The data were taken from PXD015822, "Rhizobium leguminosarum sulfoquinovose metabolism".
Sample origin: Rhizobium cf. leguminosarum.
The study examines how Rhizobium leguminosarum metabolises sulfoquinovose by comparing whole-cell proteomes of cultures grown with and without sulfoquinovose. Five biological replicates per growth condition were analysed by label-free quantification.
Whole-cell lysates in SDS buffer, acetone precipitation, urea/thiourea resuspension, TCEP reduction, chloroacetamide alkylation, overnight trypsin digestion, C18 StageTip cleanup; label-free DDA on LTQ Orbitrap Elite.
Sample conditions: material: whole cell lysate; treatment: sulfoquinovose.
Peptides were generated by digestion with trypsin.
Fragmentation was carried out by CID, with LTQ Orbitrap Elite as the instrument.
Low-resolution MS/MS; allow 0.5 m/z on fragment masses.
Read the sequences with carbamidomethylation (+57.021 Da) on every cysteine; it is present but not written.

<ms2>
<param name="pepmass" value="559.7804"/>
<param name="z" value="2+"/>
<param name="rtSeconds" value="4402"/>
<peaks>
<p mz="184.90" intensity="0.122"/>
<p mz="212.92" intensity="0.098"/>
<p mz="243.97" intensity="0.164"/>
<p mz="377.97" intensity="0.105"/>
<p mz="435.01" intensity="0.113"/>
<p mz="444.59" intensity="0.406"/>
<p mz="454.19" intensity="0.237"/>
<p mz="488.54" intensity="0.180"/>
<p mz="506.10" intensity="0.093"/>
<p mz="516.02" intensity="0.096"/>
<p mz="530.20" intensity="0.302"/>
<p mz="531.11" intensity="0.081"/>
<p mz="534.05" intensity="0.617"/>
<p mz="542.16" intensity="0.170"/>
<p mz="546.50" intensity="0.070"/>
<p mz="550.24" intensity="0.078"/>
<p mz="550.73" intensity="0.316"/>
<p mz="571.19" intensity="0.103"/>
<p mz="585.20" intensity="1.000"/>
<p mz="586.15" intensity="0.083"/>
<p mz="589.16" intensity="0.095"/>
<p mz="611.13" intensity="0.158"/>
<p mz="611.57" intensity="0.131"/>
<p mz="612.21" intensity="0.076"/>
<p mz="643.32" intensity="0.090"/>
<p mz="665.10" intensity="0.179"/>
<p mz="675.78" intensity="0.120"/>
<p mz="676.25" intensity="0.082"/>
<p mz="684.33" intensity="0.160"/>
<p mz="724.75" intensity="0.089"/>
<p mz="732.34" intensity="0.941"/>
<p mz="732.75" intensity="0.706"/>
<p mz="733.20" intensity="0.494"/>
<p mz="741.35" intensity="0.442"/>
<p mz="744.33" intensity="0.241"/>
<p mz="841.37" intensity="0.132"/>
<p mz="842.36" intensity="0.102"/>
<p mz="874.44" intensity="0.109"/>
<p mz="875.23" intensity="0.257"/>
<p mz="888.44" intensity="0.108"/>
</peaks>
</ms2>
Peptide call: DDFGVMPLPK
Probability correct: 0.99
Calculated mass: 1117.5478 Da
Share of listed intensity explained: 49%
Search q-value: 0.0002
Order not fixed by the main ion series: P7-L8, P9-K10
Identified fragments: 243.97 y2, 454.19 y4, 585.20 y5, 684.33 y6, 741.35 y7, 888.44 y8, 444.59 y8++, 377.97 b3, 435.01 b4, 534.05 b5, 665.10 b6, 875.23 b8, 212.92 b2-H2O, 516.02 b5-H2O, 506.10 a5, 550.73 p-H2O++, 586.15 y5 M+1